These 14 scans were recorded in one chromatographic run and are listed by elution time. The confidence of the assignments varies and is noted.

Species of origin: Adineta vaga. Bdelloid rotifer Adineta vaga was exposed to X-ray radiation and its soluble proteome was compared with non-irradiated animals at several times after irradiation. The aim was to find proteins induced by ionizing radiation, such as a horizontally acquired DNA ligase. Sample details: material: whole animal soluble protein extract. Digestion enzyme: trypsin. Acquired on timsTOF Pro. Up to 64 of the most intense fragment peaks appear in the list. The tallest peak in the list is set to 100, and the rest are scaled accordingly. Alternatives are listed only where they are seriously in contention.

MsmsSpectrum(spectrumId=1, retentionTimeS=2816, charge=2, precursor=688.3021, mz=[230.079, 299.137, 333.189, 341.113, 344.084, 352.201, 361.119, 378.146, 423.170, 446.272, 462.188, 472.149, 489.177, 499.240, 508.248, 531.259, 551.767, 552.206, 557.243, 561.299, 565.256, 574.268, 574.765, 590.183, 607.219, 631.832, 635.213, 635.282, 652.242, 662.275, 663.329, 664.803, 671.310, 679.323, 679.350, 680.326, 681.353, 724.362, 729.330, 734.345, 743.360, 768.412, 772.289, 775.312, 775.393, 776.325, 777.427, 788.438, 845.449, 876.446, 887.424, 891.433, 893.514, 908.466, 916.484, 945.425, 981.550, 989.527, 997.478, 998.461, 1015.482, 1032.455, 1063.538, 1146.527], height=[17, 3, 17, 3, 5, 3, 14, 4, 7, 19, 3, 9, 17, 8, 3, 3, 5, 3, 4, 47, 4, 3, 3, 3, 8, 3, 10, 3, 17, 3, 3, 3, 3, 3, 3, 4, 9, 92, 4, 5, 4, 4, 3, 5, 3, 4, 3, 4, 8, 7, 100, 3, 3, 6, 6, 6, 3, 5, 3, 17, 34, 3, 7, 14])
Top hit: N[Deamidated]NMQYYDISAR (0.55) / NN[Deamidated]MQYYDISAR (0.45)
These differ only in where the modification sits.
Observed mass: 1374.590 Da
Fragment annotation (top candidate):
* 333.189 = y3
* 446.272 = y4
* 561.299 = y5
* 724.362 = y6
* 887.424 = y7
* 1015.482 = y8
* 508.248 = y8^2
* 1146.527 = y9
* 230.079 = b2
* 361.119 = b3
* 489.177 = b4
* 652.242 = b5
* 997.478 = y8-H2O
* 998.461 = y8-NH3
* 499.240 = y8-H2O^2
* 565.256 = y9-NH3^2
* 472.149 = b4-NH3
* 635.213 = b5-NH3
* 423.170 = internal-MQY

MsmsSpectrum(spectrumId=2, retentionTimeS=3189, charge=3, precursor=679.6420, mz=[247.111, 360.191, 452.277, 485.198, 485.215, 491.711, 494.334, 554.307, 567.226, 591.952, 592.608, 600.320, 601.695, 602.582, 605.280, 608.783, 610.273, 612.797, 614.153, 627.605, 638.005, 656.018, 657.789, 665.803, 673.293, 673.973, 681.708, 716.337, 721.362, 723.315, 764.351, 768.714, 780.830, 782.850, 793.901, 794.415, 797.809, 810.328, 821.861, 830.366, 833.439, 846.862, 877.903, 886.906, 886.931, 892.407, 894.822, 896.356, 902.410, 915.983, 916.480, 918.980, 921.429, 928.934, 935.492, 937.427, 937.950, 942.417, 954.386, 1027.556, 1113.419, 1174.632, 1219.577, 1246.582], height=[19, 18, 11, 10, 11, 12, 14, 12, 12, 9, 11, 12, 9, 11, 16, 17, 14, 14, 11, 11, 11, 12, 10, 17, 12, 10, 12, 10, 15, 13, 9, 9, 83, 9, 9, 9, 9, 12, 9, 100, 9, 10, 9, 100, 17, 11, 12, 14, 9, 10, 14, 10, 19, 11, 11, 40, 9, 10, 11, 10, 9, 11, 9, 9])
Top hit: YTIVDDNH[Carbamidomethyl]TDWVSC[Carbamidomethyl]VR (0.70)
Observed mass: 2035.904 Da
Fragment annotation:
* 921.429 = y7
* 608.783 = y9^2
* 665.803 = y10^2
* 723.315 = y11^2
* 780.830 = y12^2
* 830.366 = y13^2
* 886.906 = y14^2
* 937.427 = y15^2
* 877.903 = y14-H2O^2
* 247.111 = b2-H2O
* 360.191 = b3-H2O
* 673.973 = p-NH3^3

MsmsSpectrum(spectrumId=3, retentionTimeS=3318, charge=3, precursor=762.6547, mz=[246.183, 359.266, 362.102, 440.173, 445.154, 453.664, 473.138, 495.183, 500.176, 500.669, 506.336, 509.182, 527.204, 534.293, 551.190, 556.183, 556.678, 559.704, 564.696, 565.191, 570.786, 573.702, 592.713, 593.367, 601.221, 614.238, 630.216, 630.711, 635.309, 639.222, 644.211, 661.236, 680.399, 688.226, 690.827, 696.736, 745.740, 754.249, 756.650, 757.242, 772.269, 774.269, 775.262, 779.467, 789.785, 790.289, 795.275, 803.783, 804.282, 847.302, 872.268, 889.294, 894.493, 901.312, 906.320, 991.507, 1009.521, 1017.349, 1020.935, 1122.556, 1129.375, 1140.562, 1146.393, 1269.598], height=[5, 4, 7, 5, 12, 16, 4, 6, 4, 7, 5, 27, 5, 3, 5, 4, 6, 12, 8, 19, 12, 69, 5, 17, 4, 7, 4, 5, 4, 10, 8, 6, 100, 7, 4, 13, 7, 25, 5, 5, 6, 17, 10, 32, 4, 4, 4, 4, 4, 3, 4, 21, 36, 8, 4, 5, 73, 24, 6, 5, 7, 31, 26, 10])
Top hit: NMGHSSC[Carbamidomethyl]DQEM[Oxidation]TDVT[Dehydrated]SFITK (0.10) / NMGHSSC[Carbamidomethyl]DQEM[Oxidation]TDVTSFIT[Dehydrated]K (0.10) / NMGHSSC[Carbamidomethyl]DQEM[Oxidation]T[Dehydrated]DVTSFITK (0.10) / NMGHSSC[Carbamidomethyl]DQEM[Oxidation]TDVTS[Dehydrated]FITK (0.05)
These differ only in where the modification sits.
Observed mass: 2284.942 Da
Fragment annotation (top candidate):
* 1140.562 = y10
* 570.786 = y10^2
* 1269.598 = y11
* 635.309 = y11^2
* 1020.935 = y18^2
* 440.173 = b4
* 527.204 = b5
* 614.238 = b6
* 774.269 = b7
* 889.294 = b8
* 445.154 = b8^2
* 1017.349 = b9
* 509.182 = b9^2
* 1146.393 = b10
* 573.702 = b10^2
* 1122.556 = y10-H2O
* 690.827 = y12-NH3^2
* 757.242 = b7-NH3
* 872.268 = b8-NH3
* 500.176 = b9-H2O^2
* 500.669 = b9-NH3^2
* 1129.375 = b10-NH3
* 564.696 = b10-H2O^2
* 565.191 = b10-NH3^2
* 756.650 = p-H2O^3

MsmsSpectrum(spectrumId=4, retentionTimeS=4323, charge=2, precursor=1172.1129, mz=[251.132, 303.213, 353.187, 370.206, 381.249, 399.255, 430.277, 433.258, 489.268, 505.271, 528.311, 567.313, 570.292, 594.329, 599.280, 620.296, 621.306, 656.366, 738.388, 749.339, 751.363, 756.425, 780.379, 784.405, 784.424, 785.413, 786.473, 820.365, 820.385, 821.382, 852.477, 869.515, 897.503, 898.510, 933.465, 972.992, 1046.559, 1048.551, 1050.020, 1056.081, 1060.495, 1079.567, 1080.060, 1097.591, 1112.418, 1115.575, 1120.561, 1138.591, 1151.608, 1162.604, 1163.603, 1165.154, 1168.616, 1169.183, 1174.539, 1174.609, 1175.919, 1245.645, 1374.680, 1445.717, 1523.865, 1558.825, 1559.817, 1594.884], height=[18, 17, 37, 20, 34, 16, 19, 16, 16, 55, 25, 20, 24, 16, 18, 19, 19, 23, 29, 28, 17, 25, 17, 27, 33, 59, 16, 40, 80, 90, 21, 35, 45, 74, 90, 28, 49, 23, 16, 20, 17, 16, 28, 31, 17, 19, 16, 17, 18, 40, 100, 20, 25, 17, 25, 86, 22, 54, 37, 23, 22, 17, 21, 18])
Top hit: IATLEQQLAEAQLIAEDSDRK isolated at M+1 (0.98)
Modified residues: none
Calculated monoisotopic mass: 2341.2125 Da
Matched intensity: 57%
Observed mass: 2342.211 Da (M+1 peak)
Fragment annotation:
* 303.213 = y2
* 505.271 = y4
* 620.296 = y5
* 749.339 = y6
* 820.385 = y7
* 933.465 = y8
* 1046.559 = y9
* 1174.609 = y10
* 1245.645 = y11
* 1374.680 = y12
* 1445.717 = y13
* 1558.825 = y14
* 1079.567 = y19^2
* 399.255 = b4
* 528.311 = b5
* 656.366 = b6
* 784.424 = b7
* 897.503 = b8
* 1097.591 = b10
* 1168.616 = b11
* 381.249 = b4-H2O
* 1151.608 = b11-NH3
* 756.425 = a7
* 869.515 = a8
* 1162.604 = p-H2O^2
* 821.382 = y7 isotope
* 898.510 = b8 isotope
* 1080.060 = y19^2 isotope
* 1559.817 = y14 isotope

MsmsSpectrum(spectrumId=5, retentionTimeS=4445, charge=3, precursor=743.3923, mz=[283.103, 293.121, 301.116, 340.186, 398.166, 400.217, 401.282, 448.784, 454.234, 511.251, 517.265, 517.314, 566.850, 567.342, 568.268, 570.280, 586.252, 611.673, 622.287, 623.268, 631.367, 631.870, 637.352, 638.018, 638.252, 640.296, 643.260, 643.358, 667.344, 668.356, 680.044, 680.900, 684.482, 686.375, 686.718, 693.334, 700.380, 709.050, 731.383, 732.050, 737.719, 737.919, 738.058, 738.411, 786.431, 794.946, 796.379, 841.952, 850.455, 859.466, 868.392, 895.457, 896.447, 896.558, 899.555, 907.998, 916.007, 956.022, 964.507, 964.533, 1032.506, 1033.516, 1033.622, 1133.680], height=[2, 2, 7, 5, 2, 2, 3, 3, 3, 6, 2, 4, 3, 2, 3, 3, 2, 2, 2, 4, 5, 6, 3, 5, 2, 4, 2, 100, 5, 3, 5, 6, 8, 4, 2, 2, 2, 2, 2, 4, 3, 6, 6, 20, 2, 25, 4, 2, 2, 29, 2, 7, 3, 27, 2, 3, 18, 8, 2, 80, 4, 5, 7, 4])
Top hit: no peptide assigned
Observed mass: 2227.155 Da

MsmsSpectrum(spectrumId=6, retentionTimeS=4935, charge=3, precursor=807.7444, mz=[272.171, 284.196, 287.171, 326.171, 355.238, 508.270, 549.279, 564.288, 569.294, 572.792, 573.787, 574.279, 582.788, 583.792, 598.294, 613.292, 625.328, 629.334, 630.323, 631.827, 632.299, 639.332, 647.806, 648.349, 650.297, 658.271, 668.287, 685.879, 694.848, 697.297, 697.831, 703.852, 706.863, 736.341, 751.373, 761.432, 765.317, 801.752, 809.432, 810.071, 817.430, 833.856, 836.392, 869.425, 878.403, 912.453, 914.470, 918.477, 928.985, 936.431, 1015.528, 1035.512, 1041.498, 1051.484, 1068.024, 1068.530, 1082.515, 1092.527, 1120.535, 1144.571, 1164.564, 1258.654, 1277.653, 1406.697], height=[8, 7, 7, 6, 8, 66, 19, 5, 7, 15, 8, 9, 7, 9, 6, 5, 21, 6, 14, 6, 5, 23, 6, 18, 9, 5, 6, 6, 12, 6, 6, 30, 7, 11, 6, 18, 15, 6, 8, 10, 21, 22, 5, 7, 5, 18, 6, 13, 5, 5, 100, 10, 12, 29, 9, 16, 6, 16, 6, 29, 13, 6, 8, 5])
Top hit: unassigned
Observed mass: 2420.211 Da

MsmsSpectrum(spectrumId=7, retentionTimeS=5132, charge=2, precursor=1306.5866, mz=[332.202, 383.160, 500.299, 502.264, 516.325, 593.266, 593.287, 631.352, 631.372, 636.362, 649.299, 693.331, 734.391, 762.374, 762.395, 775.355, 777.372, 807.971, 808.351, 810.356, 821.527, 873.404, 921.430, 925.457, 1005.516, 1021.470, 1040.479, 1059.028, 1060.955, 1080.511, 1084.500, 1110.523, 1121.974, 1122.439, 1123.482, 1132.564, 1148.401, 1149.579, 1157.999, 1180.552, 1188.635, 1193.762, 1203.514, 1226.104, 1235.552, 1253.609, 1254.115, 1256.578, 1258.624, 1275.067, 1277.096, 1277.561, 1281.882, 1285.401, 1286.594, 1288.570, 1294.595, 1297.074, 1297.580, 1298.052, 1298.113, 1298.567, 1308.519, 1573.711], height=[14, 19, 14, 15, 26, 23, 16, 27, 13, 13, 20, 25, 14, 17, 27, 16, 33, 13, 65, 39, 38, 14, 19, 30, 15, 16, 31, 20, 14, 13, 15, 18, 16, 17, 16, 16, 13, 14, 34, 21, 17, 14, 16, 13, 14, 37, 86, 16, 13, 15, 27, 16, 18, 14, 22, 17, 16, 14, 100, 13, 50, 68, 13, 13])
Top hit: LALAFDMYDYNNTGTIDTNEMAK isolated at M+1 (0.65) / LALAFDMYDYN[Deamidated]NTGTIDTNEMAK (0.20)
A deamidated peptide is hard to tell from a heavier isotope of the unmodified one.
Observed mass: 2611.159 Da (M+1 peak)
Fragment annotation (top candidate):
* 693.331 = y6
* 808.351 = y7
* 921.430 = y8
* 1180.552 = y11
* 1294.595 = y12
* 1121.974 = y19^2
* 516.325 = b5
* 631.352 = b6
* 762.395 = b7
* 925.457 = b8
* 1040.479 = b9
* 1277.561 = y12-NH3
* 734.391 = a7
* 1297.074 = p-H2O^2
* 1297.580 = p-NH3^2

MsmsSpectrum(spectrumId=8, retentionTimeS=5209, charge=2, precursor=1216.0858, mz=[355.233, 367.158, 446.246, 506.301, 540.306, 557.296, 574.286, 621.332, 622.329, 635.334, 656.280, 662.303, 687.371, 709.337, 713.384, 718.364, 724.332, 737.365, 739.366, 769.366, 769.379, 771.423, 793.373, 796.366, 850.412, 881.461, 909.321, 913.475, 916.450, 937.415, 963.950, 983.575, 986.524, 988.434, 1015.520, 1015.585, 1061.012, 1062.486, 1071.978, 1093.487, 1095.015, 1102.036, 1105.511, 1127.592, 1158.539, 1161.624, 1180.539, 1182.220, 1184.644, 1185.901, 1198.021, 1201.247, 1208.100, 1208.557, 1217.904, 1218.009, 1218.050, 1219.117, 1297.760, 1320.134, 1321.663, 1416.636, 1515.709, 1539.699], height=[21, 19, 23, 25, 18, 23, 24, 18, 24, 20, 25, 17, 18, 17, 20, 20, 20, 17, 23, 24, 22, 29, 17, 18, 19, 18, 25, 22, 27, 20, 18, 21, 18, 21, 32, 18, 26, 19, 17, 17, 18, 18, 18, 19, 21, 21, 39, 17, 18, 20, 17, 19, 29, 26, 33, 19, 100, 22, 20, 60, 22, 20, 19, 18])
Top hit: no peptide assigned
Observed mass: 2430.157 Da

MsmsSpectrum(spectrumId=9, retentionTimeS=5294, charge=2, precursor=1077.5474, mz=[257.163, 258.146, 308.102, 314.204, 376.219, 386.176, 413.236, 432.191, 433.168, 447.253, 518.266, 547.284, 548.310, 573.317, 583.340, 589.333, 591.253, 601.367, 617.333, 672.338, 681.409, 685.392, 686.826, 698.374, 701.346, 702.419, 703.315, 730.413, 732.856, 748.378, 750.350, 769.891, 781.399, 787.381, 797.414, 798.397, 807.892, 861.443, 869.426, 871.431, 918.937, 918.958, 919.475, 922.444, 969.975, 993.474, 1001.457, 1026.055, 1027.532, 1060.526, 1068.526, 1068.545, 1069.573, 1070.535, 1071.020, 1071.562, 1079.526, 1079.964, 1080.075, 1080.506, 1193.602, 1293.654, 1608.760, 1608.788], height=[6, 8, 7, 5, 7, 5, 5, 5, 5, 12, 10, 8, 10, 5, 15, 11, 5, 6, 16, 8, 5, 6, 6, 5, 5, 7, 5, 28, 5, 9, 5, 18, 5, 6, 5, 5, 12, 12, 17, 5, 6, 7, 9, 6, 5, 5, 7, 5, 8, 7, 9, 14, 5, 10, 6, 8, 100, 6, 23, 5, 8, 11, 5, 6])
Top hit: FGIVEALMTTVH[Carbamidomethyl]SYTATQK (0.70)
Observed mass: 2153.080 Da
Fragment annotation:
* 376.219 = y3
* 447.253 = y4
* 548.310 = y5
* 798.397 = y7
* 1293.654 = y11
* 1608.788 = y14
* 869.426 = y15^2
* 918.958 = y16^2
* 617.333 = b6
* 730.413 = b7
* 861.443 = b8
* 258.146 = y2-NH3
* 589.333 = a6
* 702.419 = a7
* 1068.545 = p-H2O^2
* 413.236 = internal-IVEA

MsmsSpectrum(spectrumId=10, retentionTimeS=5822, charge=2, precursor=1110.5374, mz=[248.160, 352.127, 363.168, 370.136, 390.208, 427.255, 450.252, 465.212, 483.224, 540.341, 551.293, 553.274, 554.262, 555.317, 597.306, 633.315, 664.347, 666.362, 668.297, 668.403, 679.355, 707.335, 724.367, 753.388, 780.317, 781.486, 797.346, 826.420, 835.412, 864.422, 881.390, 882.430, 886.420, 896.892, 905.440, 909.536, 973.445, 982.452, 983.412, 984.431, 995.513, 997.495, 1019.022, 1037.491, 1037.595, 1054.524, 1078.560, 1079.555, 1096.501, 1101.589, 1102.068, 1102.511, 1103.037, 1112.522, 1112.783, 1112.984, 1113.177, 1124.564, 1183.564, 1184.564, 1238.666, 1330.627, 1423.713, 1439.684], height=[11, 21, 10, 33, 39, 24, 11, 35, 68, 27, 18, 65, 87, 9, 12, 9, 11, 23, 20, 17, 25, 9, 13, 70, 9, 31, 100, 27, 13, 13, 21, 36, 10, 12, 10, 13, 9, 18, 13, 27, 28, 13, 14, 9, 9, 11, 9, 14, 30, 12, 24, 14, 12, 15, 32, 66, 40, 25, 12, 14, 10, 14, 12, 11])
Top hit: SN[Ammonia-loss]GGALANEWLELESLYQSR (0.70)
Observed mass: 2219.060 Da
Fragment annotation:
* 390.208 = y3
* 553.274 = y4
* 666.362 = y5
* 753.388 = y6
* 882.430 = y7
* 995.513 = y8
* 1124.564 = y9
* 1423.713 = y11
* 370.136 = b5
* 483.224 = b6
* 554.262 = b7
* 668.297 = b8
* 797.346 = b9
* 983.412 = b10
* 1096.501 = b11
* 864.422 = y7-H2O
* 352.127 = b5-H2O
* 465.212 = b6-H2O
* 780.317 = b9-NH3

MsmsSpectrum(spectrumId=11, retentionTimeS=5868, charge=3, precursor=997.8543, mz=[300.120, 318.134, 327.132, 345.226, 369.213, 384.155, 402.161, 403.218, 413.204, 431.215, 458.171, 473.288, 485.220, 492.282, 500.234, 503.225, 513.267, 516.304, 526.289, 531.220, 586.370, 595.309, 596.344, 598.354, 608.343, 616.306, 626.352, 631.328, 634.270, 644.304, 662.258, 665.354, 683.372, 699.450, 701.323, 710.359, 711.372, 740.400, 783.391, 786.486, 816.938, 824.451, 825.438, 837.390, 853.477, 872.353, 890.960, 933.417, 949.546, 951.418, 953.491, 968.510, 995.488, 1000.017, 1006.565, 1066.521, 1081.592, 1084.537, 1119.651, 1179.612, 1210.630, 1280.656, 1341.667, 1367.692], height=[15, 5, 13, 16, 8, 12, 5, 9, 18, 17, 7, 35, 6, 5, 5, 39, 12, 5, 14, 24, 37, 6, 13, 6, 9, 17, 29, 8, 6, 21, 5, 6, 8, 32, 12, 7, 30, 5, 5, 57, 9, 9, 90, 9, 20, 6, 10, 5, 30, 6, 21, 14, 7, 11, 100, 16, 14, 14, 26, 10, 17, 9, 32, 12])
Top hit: TGVPSALGGLDIEMPGGDNFLGFSLVQ[Deamidated]AVK isolated at M+1 (0.75) / TGVPSALGGLDIEMPGGDN[Deamidated]FLGFSLVQAVK isolated at M+1 (0.10)
Observed mass: 2990.541 Da (M+1 peak)
Fragment annotation (top candidate):
* 949.546 = y9
* 825.438 = y16^2
* 890.960 = y17^2
* 513.267 = b6
* 626.352 = b7
* 683.372 = b8
* 740.400 = b9
* 853.477 = b10
* 968.510 = b11
* 1081.592 = b12
* 1210.630 = b13
* 1341.667 = b14
* 596.344 = y11-H2O^2
* 711.372 = y13-NH3^2
* 608.343 = b7-H2O
* 665.354 = b8-H2O
* 598.354 = a7
* 327.132 = internal-PGGD
* 369.213 = internal-PSAL

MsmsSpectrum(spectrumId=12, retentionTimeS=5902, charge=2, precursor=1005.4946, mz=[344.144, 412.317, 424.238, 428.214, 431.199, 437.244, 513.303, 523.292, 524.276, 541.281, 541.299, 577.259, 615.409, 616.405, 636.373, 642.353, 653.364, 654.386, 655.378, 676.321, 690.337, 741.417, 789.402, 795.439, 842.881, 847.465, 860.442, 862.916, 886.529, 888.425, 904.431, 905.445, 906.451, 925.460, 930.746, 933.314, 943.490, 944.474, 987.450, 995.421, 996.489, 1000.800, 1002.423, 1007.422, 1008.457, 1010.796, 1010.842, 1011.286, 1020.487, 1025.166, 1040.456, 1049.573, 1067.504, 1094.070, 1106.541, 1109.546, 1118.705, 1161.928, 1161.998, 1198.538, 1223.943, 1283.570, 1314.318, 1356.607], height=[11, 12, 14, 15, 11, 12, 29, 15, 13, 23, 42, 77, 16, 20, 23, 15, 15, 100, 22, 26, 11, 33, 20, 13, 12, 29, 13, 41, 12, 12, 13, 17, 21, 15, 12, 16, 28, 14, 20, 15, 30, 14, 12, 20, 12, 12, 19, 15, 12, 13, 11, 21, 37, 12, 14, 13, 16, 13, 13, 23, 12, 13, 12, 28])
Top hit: ELANLISAMYDLVGESD[Methyl]R (0.50) / ELANLISAMYDLVGE[Methyl]SDR (0.35)
These differ only in where the modification sits.
Observed mass: 2008.975 Da
Fragment annotation (top candidate):
* 577.259 = y5
* 676.321 = y6
* 789.402 = y7
* 904.431 = y8
* 1067.504 = y9
* 1198.538 = y10
* 1356.607 = y12
* 428.214 = b4
* 541.299 = b5
* 654.386 = b6
* 741.417 = b7
* 943.490 = b9
* 1106.541 = b10
* 523.292 = b5-H2O
* 524.276 = b5-NH3
* 636.373 = b6-H2O
* 795.439 = b8-NH3
* 513.303 = a5
* 996.489 = p-H2O^2

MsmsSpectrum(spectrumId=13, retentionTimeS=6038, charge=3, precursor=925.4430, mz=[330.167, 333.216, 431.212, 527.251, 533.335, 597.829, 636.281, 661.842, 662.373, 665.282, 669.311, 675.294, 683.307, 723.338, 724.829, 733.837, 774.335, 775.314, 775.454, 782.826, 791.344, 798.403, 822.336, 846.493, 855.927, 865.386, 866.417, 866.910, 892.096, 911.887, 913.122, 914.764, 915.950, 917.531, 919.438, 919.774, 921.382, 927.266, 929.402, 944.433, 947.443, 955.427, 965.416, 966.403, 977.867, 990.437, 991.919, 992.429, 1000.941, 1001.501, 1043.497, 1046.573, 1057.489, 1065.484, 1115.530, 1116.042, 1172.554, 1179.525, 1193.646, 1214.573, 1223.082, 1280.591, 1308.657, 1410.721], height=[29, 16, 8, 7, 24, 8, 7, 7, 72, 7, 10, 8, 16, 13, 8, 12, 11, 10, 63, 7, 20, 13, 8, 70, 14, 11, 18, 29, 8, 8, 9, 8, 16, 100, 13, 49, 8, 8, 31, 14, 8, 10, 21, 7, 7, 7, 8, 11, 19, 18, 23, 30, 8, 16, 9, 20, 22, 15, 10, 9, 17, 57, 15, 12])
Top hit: no confident match
Observed mass: 2773.307 Da

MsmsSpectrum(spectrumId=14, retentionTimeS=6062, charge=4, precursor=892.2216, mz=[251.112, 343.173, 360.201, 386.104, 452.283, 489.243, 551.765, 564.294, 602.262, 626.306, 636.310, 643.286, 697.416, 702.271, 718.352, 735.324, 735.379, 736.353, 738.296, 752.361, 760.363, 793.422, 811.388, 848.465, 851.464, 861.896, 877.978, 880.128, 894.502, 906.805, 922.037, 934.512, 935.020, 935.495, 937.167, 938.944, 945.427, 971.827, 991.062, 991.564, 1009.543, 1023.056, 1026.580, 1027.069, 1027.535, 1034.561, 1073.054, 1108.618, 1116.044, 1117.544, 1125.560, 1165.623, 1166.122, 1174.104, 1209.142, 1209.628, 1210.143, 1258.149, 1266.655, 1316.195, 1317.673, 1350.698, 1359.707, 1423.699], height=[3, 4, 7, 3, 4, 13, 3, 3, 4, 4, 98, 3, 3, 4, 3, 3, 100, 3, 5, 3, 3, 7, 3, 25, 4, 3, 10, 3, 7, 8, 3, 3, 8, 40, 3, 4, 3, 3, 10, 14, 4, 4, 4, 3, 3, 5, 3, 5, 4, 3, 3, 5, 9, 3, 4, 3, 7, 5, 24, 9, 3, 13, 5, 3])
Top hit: unassigned
Observed mass: 3564.857 Da